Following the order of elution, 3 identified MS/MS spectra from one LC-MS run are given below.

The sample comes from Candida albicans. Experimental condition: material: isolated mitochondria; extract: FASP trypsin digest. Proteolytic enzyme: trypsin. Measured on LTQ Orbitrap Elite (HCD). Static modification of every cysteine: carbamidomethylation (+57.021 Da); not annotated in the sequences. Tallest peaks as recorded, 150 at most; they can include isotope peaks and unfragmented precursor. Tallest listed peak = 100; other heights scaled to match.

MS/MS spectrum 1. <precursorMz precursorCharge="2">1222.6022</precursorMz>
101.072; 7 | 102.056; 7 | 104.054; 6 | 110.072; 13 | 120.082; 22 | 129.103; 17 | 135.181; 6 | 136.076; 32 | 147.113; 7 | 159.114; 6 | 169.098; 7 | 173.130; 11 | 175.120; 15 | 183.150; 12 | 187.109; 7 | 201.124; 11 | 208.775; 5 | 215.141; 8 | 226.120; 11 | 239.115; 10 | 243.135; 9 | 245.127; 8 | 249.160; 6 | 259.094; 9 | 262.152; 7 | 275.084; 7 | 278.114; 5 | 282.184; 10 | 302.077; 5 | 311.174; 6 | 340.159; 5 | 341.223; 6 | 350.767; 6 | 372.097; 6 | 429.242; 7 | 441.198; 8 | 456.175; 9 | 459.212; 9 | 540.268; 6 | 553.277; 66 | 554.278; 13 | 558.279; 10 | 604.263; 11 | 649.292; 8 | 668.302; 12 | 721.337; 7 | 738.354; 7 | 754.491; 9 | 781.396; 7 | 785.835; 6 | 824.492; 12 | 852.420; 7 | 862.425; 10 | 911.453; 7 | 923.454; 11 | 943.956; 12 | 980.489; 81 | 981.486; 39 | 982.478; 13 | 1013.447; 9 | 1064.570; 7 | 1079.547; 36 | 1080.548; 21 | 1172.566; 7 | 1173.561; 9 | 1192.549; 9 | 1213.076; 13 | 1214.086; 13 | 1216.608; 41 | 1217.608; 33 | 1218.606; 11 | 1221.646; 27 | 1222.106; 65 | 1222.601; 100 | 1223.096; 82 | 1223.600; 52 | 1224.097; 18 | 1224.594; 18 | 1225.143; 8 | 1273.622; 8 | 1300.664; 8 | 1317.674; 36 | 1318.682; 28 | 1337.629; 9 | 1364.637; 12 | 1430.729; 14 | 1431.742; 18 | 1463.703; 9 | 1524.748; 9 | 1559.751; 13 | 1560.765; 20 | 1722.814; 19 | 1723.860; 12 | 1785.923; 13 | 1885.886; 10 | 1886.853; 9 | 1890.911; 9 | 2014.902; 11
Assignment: VSIEEYYELTHVGAALDSGFSR at M+1
Est. probability: 0.99
Explained intensity: 54% | Bond coverage: 18 of 21 | Order not fixed by the main ion series: I3-E4, S18-F20
Interpreted peaks:
980.489,y10
553.277,y5
1216.608,y12
981.486,y10 iso1
1079.547,y11
1317.674,y13
1217.608,y12 iso1
136.076,imm Y
1318.682,y13 iso1
120.082,imm F
1080.548,y11 iso1
1560.765,y15 iso1
1722.814,y16
1431.742,y14 iso1
175.120,y1
1430.729,y14
1213.076,parent-H2O++
554.278,y5 iso1
110.072,imm H
1559.751,y15
668.302,y6
1364.637,b11
201.124,internal-SI
923.454,y9
1218.606,y12 iso2
173.130,internal-SI-CO
558.279,b5
1885.886,y17
239.115,internal-TH
282.184,b3-H2O
243.135,internal-IE
259.094,internal-EE
1890.911,b17
459.212,internal-SIEE
1463.703,b12
1013.447,b8
456.175,internal-EYY
215.141,internal-LT
245.127,y2-NH3
781.396,y7
721.337,b6
187.109,b2
852.420,y8
102.056,imm E
262.152,y2
1172.566,y21++
429.242,b4
169.098,b2-H2O
159.114,a2
540.268,y11++

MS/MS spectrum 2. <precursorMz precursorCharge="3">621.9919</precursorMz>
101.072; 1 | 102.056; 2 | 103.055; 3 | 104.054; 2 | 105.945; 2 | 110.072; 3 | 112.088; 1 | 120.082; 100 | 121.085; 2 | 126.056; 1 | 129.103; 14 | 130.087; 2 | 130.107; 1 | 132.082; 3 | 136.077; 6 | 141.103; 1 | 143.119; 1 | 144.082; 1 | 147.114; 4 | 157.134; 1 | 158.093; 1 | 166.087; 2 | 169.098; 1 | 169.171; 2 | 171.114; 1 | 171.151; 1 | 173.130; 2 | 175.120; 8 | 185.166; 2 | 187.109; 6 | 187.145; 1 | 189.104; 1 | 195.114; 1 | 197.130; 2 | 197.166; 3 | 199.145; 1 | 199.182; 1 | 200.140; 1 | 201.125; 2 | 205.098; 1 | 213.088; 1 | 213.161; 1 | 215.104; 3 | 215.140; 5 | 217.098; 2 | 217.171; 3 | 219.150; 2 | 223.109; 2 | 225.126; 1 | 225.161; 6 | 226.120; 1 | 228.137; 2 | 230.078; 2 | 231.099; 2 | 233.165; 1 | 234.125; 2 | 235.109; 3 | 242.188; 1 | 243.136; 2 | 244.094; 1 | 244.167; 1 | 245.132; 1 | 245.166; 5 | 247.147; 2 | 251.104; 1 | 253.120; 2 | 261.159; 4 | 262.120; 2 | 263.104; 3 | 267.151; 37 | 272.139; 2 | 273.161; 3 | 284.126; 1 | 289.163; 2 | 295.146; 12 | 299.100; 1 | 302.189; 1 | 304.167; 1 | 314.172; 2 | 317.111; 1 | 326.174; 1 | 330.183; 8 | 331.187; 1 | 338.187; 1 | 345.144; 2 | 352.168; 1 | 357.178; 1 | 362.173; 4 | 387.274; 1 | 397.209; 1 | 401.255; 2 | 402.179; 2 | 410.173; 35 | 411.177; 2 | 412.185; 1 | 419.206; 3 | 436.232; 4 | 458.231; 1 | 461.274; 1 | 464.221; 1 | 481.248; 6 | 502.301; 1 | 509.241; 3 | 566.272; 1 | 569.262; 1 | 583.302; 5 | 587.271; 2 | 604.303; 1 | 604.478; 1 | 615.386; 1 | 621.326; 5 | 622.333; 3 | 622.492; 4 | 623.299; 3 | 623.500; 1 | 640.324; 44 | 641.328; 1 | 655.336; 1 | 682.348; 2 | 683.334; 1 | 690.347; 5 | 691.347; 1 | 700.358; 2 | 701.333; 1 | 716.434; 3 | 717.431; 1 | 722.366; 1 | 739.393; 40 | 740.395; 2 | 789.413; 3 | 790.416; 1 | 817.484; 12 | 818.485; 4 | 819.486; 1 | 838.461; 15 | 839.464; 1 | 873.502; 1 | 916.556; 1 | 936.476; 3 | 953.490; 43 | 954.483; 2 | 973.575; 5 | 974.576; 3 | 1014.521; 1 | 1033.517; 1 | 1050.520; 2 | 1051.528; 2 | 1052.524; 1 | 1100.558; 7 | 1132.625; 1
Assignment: ELTENLINFVNDSINK at M+1
Est. probability: 0.98
Explained intensity: 27% | Bond coverage: 10 of 15 | Order not fixed by the main ion series: E1-L2, T3-N5, N11-D12, S13-I14
Interpreted peaks:
120.082,imm F
129.103,y1-H2O
690.347,y6
215.140,a2
261.159,y2
147.114,y1
936.476,y8
789.413,y7
130.087,y1-NH3
700.358,b6
682.348,b6-H2O
121.085,imm F iso1
1050.520,y9
345.144,internal-TEN
102.056,a1
243.136,b2
1051.528,y9 iso1
587.271,b5
461.274,y4
569.262,b5-H2O
299.100,internal-NDS-H2O
691.347,y6 iso1
458.231,internal-LTEN
683.334,b6-NH3
357.178,internal-ENL
225.126,b2-H2O
317.111,internal-NDS
326.174,b3-H2O
1052.524,y9 iso2
790.416,y7 iso1
130.107,y1-H2O iso1

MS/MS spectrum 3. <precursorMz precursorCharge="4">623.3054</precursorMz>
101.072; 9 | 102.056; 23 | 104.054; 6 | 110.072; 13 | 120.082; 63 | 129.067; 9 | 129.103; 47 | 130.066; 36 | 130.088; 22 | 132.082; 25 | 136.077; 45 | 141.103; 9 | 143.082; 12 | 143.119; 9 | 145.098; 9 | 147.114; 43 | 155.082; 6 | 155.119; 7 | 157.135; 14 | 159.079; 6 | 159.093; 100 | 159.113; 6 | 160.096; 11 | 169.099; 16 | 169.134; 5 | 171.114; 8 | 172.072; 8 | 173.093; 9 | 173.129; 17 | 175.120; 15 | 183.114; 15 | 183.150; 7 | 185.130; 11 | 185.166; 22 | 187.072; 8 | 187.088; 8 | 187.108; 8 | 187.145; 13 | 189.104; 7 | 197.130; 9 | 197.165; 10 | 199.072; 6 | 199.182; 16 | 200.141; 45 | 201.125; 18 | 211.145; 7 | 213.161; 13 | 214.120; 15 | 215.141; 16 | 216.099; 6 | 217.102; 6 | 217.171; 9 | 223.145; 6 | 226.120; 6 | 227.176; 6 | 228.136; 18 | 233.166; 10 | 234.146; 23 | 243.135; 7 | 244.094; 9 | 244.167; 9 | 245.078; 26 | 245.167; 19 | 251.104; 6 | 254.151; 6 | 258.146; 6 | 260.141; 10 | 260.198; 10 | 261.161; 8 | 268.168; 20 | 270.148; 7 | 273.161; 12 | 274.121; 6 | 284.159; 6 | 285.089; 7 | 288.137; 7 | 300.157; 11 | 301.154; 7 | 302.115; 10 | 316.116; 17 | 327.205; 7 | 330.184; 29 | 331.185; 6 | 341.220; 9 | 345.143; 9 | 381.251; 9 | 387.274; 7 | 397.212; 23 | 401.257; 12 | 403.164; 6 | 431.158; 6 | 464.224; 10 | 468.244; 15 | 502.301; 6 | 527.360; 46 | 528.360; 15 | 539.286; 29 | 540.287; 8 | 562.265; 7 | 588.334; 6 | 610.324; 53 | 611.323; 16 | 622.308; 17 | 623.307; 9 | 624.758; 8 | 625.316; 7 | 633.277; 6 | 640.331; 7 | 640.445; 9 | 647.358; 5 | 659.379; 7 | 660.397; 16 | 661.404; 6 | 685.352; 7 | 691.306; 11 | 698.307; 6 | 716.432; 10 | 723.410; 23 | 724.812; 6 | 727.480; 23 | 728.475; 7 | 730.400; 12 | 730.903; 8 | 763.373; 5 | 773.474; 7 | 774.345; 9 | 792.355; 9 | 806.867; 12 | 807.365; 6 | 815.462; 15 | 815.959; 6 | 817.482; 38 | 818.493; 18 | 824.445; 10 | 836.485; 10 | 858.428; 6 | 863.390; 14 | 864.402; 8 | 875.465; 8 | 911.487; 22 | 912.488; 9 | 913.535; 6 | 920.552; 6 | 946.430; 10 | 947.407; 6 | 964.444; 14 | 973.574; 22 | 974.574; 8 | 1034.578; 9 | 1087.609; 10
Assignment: NGDKFETATWDEALSTIAAAYSK at M+1
Est. probability: 0.99
Explained intensity: 37% | Bond coverage: 16 of 22 | Order not fixed by the main ion series: N1-G2, D3-F5, W10-D11, E12-L14
Interpreted peaks:
159.093,imm W
120.082,imm F
610.324,y6
129.103,y1-H2O
136.077,imm Y
147.114,y1
539.286,y5
102.056,imm E
723.410,y7
397.212,y3
234.146,y2
130.088,y1-NH3
911.487,y9
316.116,internal-DEA
611.323,y6 iso1
468.244,y4
214.120,internal-AAA
863.390,b8
964.444,b9
160.096,imm W iso1
691.306,b6
824.445,y8
946.430,b9-H2O
792.355,b7
774.345,b7-H2O
912.488,y9 iso1
540.287,y5 iso1
172.072,b2
301.154,internal-GDK
327.205,internal-IAAA
562.265,b5
270.148,y5++
403.164,internal-TWD
724.812,b13-NH3++
947.407,b9-NH3
633.277,b11++
431.158,internal-WDE